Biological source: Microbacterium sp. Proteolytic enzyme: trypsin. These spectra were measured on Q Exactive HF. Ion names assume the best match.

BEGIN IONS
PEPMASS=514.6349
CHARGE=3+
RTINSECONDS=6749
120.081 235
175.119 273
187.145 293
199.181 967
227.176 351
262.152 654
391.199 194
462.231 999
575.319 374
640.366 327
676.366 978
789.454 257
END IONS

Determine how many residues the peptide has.
15 residues in total.

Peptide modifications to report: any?
Negative.

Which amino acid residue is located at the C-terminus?
R (arginine).

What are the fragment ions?
175.12 → y(1) +R
262.15 → y(2) +S
391.20 → y(3) +E
462.23 → y(4) +A
575.32 → y(5) +L
676.37 → y(6) +T
789.45 → y(7) +L
227.18 → b(2) +LL
640.37 → b(7)
199.18 → a(2)

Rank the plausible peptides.
LLAEAAALLTLAESR, secure, 99%

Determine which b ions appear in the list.
b2 and b7.